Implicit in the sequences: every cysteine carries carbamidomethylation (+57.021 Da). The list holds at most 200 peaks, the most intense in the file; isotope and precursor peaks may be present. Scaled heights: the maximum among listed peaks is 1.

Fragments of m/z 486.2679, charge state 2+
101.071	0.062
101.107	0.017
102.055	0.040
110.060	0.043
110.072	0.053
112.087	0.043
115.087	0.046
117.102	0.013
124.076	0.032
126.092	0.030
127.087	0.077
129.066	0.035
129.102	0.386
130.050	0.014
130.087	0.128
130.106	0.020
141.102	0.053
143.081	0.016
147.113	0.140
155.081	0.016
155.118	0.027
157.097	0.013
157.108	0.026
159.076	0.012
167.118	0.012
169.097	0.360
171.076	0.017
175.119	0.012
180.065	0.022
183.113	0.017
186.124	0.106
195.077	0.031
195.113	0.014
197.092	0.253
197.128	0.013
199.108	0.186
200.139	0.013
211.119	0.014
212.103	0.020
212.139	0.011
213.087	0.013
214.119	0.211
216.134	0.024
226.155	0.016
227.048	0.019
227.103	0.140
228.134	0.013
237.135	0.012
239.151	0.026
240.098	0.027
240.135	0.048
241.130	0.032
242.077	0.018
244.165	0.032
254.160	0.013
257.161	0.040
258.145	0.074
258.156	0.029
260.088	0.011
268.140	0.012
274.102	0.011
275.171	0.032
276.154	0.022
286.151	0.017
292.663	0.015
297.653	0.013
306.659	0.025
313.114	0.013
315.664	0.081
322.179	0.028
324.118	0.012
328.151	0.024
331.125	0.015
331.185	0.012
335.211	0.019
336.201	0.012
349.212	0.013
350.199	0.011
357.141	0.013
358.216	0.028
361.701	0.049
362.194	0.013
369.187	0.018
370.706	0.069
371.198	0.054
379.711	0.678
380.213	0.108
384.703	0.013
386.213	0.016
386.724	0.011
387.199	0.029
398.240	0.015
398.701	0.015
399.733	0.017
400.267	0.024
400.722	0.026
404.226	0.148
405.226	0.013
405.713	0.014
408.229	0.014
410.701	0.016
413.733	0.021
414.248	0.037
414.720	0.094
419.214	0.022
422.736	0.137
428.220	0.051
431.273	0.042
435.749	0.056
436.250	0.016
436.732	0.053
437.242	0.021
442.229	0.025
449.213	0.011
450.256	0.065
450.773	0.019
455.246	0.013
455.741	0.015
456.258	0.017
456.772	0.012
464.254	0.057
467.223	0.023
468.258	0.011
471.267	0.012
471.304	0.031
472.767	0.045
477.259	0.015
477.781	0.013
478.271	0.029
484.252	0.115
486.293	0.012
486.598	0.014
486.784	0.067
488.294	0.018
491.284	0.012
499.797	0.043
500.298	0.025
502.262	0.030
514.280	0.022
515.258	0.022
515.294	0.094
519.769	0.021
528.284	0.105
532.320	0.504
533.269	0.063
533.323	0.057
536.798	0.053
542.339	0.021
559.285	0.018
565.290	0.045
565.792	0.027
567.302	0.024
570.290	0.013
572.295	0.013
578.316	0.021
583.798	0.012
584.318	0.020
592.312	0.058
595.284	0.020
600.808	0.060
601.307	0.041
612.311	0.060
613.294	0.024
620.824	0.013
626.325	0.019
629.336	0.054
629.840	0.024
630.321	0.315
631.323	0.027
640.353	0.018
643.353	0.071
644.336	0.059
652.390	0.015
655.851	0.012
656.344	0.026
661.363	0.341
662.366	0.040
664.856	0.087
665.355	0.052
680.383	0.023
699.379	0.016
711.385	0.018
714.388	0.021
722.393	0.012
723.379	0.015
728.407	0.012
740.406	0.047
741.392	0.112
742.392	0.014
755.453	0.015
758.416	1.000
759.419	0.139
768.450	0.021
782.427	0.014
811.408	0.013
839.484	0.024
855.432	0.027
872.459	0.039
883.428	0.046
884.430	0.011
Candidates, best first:
  VNPETRQK [very high, 99%]
Modifications: none | Monoisotopic mass: 970.5196 Da | Error: +1.7 ppm | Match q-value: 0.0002 | From protein: Surfeit locus protein 1 (Surf1, P09925) | Residues: 193-200 | Observed mass: 970.521 Da | Stretches of unproven order: none
Interpreted peaks: 101.071 immonium Q, 101.107 immonium K, 102.055 immonium E, 112.087 immonium R-NH3, 129.102 y1-H2O+, 130.087 y1-NH3+, 130.106 y1-H2O+ M+1, 147.113 y1+, 186.124 a2+, 197.092 b2-NH3+, 199.108 internal PE-CO, 212.103 internal NP, 214.119 b2+, 227.103 internal PE, 257.161 y2-H2O+, 258.145 y2-NH3+, 258.156 internal TR, 275.171 y2+, 322.179 y5-H2O++, 328.151 internal PET, 331.185 y5++, 369.187 internal ETR-H2O, 370.706 y6-H2O++, 371.198 y6-NH3++, 379.711 y6++, 380.213 y6++ M+1, 386.213 internal TRQ, 387.199 internal ETR, 414.248 y3-NH3+, 428.220 y7-NH3++, 431.273 y3+, 436.732 y7++, 477.259 p-H2O++, 484.252 internal PETR, 515.258 internal ETRQ, 515.294 y4-NH3+, 532.320 y4+, 533.323 y4+ M+1, 612.311 internal PETRQ, 643.353 y5-H2O+, 644.336 y5-NH3+, 661.363 y5+, 662.366 y5+ M+1, 740.406 y6-H2O+, 741.392 y6-NH3+, 742.392 y6-NH3+ M+1, 758.416 y6+, 759.419 y6+ M+1, 855.432 y7-NH3+, 872.459 y7+

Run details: Organism(s): Mus musculus. The protease here was trypsin. Tandem mass spectra were obtained by HCD.